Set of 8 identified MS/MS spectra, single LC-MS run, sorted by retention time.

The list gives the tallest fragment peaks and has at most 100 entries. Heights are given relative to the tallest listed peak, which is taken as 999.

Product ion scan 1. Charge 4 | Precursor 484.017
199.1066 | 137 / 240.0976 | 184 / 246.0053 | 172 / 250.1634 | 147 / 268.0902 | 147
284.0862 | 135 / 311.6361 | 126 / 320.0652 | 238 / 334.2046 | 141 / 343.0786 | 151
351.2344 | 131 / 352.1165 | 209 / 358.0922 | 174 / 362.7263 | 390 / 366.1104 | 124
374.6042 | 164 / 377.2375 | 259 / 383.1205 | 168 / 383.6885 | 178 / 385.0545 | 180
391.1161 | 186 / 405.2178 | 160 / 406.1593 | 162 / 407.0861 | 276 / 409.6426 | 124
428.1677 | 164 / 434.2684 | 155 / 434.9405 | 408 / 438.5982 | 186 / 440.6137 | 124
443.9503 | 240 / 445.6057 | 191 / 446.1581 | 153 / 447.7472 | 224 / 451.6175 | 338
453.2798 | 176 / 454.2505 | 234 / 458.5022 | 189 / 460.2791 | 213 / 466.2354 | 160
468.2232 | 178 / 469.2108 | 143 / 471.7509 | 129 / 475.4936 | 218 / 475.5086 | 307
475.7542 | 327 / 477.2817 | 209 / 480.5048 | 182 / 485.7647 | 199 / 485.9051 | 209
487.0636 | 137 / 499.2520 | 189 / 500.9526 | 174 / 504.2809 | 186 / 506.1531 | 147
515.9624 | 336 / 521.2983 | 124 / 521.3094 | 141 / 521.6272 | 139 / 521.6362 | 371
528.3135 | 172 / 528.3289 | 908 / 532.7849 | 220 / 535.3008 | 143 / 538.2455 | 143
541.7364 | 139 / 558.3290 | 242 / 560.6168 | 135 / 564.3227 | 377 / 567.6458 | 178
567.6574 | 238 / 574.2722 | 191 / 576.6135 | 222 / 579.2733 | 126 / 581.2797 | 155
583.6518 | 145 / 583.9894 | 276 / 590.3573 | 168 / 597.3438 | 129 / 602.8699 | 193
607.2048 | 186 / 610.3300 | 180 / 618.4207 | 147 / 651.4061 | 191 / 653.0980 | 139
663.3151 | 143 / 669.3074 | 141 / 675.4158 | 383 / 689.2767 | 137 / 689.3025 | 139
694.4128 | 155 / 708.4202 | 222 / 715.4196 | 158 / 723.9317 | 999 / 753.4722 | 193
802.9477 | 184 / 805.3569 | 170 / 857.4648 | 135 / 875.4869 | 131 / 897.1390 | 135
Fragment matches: 377.2375: y6(2+) | 521.2983: y14(3+) | 528.3289: y4 | 564.3227: y15(3+) | 590.3573: y10(2+) | 675.4158: y12(2+) | 715.4196: y13-NH3(2+) | 723.9317: y13(2+) | 753.4722: y6
Proposed peptides:
  NAGEDPGLARQAPKPRKQ, fairly confident, 90%
Mods: none
Calculated mass: 1932.0290 Da
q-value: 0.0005
Observed mass: 1932.039 Da
Residues the ladder does not order: N1-G3, G7-L8, A9-A12, P13-K14, P15-Q18

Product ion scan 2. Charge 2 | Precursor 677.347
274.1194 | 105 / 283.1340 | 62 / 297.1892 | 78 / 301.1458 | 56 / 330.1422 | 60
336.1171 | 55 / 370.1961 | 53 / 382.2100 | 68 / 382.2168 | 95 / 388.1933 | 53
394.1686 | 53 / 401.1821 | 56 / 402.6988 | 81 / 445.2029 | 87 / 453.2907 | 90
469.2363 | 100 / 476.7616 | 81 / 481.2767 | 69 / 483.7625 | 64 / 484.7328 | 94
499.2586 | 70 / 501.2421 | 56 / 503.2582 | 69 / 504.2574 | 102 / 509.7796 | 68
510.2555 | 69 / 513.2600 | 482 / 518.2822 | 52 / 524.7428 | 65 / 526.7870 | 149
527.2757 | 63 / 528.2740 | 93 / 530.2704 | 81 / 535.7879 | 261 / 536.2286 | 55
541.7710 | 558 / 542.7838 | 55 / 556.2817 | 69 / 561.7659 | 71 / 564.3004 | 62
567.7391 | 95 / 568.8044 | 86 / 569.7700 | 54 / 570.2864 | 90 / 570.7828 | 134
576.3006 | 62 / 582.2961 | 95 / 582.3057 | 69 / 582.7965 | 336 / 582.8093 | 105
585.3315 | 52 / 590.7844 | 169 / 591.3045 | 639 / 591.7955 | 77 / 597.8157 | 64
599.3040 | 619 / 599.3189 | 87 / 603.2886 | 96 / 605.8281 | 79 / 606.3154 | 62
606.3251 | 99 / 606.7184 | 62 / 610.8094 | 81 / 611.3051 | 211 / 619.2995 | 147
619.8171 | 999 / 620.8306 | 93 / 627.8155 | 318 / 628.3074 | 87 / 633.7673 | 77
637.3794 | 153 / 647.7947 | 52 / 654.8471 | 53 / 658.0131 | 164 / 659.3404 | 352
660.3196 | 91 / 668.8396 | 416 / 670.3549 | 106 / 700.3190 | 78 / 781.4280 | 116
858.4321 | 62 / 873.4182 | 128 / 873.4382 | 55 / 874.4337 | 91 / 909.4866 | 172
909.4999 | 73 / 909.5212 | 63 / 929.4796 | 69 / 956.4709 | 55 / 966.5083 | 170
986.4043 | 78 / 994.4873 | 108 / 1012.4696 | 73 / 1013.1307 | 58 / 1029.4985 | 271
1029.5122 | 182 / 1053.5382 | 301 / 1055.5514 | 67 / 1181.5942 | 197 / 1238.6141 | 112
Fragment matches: 301.1458: y3 | 330.1422: GSQG internal | 382.2100: b5 | 382.2168: b9-H2O(2+) | 445.2029: y5 | 481.2767: b6 | 483.7625: b11(2+) | 527.2757: b12(2+) | 541.7710: y12-H2O(2+) | 582.2961: b13-H2O(2+) | 582.7965: b13-NH3(2+) | 590.7844: y13-NH3(2+) | 591.3045: b13(2+) | 599.3040: y13(2+) | 610.8094: b14-H2O(2+) | 611.3051: b14-NH3(2+) | 619.2995: y14-NH3(2+) | 619.8171: b14(2+) | 627.8155: y14(2+) | 637.3794: b7 | 668.8396: precursor-NH3(2+) | 781.4280: b9 | 873.4182: y9 | 909.4866: b10 | 966.5083: b11 | 1012.4696: y11-NH3 | 1029.5122: y11 | 1053.5382: b12 | 1181.5942: b13 | 1238.6141: b14
Proposed peptides:
  VGPAGVRGSQGSQGP, confident, 99%
Mods: none
Calculated mass: 1352.6797 Da
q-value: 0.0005
Observed mass: 1352.679 Da
Residues the ladder does not order: P3-A4, G8-S9

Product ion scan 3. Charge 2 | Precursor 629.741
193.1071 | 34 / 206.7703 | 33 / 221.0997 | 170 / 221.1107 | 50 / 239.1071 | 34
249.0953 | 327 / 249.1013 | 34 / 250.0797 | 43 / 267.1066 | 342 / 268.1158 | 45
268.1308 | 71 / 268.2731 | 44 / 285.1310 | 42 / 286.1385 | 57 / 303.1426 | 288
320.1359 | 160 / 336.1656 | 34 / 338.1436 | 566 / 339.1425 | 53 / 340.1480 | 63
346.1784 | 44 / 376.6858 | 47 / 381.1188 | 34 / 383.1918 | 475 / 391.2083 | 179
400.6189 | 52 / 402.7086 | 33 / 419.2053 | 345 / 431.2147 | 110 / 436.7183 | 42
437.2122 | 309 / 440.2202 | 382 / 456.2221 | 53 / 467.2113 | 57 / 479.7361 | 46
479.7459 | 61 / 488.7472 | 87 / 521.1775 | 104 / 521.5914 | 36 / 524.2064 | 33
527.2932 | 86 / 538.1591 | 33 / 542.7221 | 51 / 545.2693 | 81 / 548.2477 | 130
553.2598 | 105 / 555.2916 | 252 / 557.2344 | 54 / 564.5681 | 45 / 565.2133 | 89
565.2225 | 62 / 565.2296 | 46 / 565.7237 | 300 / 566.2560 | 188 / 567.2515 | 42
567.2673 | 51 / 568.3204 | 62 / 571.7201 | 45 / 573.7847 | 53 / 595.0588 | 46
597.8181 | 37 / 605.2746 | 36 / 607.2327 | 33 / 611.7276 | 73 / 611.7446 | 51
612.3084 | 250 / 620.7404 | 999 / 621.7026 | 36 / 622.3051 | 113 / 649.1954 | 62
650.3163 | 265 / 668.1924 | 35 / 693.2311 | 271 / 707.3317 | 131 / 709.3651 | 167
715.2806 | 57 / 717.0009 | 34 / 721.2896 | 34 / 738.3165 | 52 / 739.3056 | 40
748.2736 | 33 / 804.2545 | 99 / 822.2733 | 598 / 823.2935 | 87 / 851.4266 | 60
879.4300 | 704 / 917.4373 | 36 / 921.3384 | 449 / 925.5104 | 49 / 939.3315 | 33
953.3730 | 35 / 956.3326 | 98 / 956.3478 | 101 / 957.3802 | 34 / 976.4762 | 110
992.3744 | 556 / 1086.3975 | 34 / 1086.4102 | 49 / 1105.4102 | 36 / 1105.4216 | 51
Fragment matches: 249.0953: b2-H2O | 267.1066: b2 | 268.1308: VEG-H2O internal | 286.1385: VEG internal | 303.1426: y2 | 320.1359: b3-H2O | 338.1436: b3 | 419.2053: b4-H2O | 437.2122: b4 | 521.1775: y4 | 548.2477: b5-H2O | 565.2225: y10(2+) | 566.2560: b5 | 605.2746: b6-H2O | 620.7404: precursor-H2O(2+) | 693.2311: y6 | 738.3165: b7 | 804.2545: y7-H2O | 822.2733: y7 | 823.2935: b8-H2O | 921.3384: y8 | 956.3478: b9 | 992.3744: y9
Proposed peptides:
  EHAVEGDCDFH, confident, 99%
Mods: none
Calculated mass: 1257.4721 Da
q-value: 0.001
Observed mass: 1257.467 Da
Residues the ladder does not order: G6-D7, C8-D9, F10-H11

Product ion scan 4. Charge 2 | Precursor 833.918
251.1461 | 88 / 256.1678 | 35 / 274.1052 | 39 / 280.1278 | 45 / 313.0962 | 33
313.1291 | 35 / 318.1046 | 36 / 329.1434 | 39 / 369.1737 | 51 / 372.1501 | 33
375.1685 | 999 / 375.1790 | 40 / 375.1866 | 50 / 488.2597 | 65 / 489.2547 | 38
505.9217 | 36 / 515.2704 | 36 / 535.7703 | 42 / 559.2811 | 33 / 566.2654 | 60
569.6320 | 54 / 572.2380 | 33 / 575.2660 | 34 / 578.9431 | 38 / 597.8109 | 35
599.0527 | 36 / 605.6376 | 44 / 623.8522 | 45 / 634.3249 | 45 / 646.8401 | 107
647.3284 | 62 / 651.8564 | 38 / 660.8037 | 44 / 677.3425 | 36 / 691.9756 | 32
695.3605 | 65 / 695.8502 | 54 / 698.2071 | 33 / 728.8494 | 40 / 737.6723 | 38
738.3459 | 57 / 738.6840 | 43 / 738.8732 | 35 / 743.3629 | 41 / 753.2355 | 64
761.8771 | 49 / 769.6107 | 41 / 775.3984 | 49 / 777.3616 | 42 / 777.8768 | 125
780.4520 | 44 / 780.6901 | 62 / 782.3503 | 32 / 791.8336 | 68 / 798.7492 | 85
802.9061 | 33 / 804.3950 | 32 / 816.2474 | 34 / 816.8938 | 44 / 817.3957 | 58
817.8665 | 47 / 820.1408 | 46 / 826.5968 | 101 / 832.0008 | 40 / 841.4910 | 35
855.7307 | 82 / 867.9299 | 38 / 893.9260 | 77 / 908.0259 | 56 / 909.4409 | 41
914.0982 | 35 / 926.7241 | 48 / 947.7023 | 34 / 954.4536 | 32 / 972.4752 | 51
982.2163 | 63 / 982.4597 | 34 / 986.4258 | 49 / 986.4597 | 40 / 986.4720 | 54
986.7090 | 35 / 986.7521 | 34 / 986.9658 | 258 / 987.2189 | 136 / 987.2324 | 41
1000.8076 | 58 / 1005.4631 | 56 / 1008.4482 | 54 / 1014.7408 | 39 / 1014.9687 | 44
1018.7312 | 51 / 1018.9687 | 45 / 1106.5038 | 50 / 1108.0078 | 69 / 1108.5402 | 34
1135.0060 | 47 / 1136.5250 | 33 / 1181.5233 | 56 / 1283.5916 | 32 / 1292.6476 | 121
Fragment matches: 251.1461: b2 | 375.1685: y3 | 488.2597: y4 | 559.2811: y5 | 566.2654: b5 | 646.8401: b12(2+) | 695.3605: b13(2+) | 777.3616: y14(2+) | 1108.5402: b10 | 1292.6476: b12
Proposed peptides:
  LHGEESRADIAIPMQ, fairly confident, 95%
Mods: none
Calculated mass: 1665.8145 Da
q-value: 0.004
Observed mass: 1665.821 Da
Residues the ladder does not order: G3-E5, S6-I10, M14-Q15

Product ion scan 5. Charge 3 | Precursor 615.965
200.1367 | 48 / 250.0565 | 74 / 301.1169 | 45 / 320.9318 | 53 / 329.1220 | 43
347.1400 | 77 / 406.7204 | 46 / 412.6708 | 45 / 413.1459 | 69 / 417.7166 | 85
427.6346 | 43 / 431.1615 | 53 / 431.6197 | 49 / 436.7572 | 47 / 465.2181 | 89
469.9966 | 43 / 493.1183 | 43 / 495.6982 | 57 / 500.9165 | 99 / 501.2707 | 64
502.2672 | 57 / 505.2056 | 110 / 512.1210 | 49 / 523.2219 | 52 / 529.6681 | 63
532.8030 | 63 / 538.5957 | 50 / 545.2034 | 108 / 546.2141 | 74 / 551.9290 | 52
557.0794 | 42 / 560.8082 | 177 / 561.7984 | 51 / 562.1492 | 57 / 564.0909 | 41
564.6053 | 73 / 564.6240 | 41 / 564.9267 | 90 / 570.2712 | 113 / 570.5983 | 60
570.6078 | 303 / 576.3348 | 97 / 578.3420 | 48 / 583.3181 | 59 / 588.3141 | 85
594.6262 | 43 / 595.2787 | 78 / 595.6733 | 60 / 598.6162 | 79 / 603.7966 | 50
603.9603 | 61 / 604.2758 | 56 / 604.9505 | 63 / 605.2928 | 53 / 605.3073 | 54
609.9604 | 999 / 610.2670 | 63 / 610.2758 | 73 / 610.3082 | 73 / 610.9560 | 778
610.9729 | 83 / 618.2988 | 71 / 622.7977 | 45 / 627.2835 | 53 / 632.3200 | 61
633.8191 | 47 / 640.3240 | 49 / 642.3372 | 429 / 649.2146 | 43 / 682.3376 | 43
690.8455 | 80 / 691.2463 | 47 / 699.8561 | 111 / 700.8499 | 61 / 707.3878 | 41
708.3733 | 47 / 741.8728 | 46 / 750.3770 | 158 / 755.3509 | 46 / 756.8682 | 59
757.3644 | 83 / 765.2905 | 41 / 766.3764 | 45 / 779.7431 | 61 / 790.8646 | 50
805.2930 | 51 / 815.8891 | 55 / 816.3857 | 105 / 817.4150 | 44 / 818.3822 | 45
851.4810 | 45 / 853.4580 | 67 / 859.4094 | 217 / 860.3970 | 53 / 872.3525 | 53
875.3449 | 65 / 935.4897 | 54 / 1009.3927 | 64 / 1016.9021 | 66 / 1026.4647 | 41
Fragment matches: 329.1220: b3-H2O | 347.1400: b3 | 431.1615: b4-NH3 | 502.2672: LMEK internal | 505.2056: b9-NH3(2+) | 545.2034: b5-H2O | 560.8082: y10(2+) | 576.3348: y5 | 609.9604: precursor-H2O(3+) | 610.2758: precursor-NH3(3+) | 633.8191: y11-NH3(2+) | 642.3372: y11(2+) | 690.8455: y12-H2O(2+) | 699.8561: y12(2+) | 707.3878: y6 | 741.8728: y13-NH3(2+) | 750.3770: y13(2+) | 755.3509: b13-H2O(2+) | 765.2905: b7-H2O | 790.8646: b14-H2O(2+) | 815.8891: y14(2+) | 816.3857: y14(2+) iso1 | 859.4094: y15(2+) | 935.4897: y8 | 1009.3927: b9-NH3
Proposed peptides:
  QSMTDYGKDLMEKAKT, confident, 99%
Mods: none
Calculated mass: 1844.8648 Da
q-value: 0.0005
Observed mass: 1844.873 Da
Residues the ladder does not order: G7-K8, D9-L10, E12-T16

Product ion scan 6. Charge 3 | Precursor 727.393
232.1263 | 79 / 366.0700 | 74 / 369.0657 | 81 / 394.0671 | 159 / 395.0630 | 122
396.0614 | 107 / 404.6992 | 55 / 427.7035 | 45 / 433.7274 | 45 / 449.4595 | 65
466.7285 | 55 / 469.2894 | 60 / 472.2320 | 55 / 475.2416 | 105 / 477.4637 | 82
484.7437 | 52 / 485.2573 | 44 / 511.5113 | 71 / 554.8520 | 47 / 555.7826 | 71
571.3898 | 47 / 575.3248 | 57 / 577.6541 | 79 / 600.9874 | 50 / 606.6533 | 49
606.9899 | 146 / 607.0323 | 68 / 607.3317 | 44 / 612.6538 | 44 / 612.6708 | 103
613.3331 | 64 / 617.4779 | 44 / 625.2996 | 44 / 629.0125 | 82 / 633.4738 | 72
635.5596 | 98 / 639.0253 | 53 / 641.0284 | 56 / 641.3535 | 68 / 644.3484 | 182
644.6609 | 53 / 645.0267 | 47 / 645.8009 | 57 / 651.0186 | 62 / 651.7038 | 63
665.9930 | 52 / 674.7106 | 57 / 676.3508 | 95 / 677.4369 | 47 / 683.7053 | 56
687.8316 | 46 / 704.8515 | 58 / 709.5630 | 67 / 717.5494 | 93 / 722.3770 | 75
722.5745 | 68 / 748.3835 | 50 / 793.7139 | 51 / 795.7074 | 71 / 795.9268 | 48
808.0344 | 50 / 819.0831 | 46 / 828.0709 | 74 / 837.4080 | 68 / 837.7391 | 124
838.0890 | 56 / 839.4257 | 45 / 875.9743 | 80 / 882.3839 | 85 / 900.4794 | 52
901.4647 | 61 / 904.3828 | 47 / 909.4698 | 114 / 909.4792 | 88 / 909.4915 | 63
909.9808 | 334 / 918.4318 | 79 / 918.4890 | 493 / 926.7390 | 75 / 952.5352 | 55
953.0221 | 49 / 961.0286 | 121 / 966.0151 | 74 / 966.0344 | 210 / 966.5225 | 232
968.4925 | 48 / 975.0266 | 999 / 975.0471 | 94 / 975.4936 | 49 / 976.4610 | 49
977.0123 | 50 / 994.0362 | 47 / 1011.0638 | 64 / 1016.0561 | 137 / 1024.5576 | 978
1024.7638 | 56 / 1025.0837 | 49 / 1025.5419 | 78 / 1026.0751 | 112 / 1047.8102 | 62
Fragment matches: 232.1263: y2 | 433.7274: b7(2+) | 475.2416: b8-H2O(2+) | 625.2996: b5 | 748.3835: y8 | 795.9268: b14(2+) | 909.4792: b17-H2O(2+) | 909.9808: b17-NH3(2+) | 918.4890: b17(2+) | 953.0221: y18-H2O(2+) | 966.0151: b18-H2O(2+) | 966.5225: b18-NH3(2+) | 975.0266: b18(2+) | 1016.0561: b19-NH3(2+) | 1024.5576: b19(2+) | 1026.0751: y19(2+)
Proposed peptides:
  EKTHEQLTPLVRSAGTSLVN, fairly confident, 90%
Mods: none
Calculated mass: 2179.1597 Da
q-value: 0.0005
Observed mass: 2179.157 Da
Residues the ladder does not order: K2-E5, Q6-L7, T8-R12, S13-A14, G15-S17

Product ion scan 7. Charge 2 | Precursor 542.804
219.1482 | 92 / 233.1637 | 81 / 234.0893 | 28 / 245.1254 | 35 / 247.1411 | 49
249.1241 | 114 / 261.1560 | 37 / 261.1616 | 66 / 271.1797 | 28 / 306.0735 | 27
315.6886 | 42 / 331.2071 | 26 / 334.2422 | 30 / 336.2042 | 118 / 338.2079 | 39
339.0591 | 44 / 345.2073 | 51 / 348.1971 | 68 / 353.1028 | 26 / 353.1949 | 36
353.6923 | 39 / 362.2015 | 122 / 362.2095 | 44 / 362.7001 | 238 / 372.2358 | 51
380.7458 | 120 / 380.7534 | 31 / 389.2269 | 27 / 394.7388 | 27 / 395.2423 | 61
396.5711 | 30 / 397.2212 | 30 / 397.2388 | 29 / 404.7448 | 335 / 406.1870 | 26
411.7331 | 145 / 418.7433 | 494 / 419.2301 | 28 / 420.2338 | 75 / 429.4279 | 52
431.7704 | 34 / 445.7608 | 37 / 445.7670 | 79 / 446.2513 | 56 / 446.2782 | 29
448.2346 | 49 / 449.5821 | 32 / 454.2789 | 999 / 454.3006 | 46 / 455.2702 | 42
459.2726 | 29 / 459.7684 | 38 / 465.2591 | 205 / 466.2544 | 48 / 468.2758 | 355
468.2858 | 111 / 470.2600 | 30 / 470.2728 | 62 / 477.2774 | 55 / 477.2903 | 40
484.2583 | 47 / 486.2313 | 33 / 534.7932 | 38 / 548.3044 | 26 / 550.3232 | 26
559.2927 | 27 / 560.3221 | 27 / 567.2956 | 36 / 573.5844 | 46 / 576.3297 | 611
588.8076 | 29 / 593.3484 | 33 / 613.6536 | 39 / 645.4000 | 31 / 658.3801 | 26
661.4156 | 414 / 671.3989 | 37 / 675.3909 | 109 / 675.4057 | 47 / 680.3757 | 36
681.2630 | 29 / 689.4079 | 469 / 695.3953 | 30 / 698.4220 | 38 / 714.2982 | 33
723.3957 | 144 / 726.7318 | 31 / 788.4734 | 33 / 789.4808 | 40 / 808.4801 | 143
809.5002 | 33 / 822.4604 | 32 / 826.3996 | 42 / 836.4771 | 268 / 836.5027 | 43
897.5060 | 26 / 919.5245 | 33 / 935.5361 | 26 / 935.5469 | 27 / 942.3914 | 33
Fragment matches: 249.1241: y2 | 336.2042: b6-H2O(2+) | 345.2073: b6(2+) | 418.7433: b7(2+) | 420.2338: a4 | 448.2346: b4 | 459.2726: b8-H2O(2+) | 459.7684: b8-NH3(2+) | 468.2758: b8(2+) | 559.2927: b5-NH3 | 576.3297: b5 | 661.4156: a6 | 671.3989: b6-H2O | 689.4079: b6 | 808.4801: a7 | 836.4771: b7 | 935.5469: b8
Proposed peptides:
  RGAYKIFVM, fairly confident, 95%
Mods: none
Calculated mass: 1083.5899 Da
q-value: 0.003
Observed mass: 1083.593 Da
Residues the ladder does not order: R1-Y4

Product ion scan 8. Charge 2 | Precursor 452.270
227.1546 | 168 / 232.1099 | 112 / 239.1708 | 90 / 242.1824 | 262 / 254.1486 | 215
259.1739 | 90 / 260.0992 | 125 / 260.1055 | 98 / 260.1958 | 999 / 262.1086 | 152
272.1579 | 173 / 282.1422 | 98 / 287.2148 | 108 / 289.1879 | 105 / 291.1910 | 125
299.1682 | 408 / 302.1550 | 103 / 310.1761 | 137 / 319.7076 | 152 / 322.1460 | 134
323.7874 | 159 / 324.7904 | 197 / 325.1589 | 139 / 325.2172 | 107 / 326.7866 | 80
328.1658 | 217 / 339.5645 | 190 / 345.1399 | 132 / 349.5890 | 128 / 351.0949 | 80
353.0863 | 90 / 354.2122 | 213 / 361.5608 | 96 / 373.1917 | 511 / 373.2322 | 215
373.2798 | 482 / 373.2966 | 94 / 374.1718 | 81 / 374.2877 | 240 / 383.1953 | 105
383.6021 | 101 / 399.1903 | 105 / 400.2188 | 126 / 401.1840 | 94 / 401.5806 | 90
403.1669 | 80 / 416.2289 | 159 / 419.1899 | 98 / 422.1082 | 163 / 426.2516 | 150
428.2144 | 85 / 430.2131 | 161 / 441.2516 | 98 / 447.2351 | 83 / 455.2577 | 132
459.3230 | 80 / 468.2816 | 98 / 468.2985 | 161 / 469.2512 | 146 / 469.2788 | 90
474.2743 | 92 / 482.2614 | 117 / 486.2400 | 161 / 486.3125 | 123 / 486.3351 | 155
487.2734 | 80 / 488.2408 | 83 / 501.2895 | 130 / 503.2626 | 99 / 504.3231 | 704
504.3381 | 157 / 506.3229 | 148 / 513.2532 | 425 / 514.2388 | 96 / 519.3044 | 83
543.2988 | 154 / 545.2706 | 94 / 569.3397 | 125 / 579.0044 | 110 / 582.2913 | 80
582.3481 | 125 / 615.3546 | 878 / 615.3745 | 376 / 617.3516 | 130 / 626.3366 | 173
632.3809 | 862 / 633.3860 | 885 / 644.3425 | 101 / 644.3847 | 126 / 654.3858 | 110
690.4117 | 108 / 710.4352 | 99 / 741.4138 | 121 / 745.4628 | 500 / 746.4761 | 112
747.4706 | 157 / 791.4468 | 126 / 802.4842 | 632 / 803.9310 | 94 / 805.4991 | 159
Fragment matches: 254.1486: b3-H2O | 260.1958: y2 | 272.1579: b3 | 299.1682: GLQ internal | 373.1917: LQM internal | 373.2322: y6(2+) | 373.2798: y3 | 383.1953: b4-NH3 | 400.2188: b4 | 430.2131: GLQM internal | 486.3125: y4-H2O | 504.3231: y4 | 513.2532: b5-H2O | 514.2388: b5-NH3 | 615.3546: y5-NH3 | 626.3366: b6-H2O | 632.3809: y5 | 644.3425: b6 | 745.4628: y6 | 802.4842: y7
Proposed peptides:
  TGLQMLKL, confident, 99%
Mods: none
Calculated mass: 902.5259 Da
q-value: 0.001
Observed mass: 902.525 Da
Residues the ladder does not order: K7-L8

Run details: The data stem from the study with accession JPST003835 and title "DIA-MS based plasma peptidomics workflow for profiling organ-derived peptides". The sample was obtained from Mus musculus. Measurement was carried out with no protease digestion. The peptides were measured on timsTOF HT.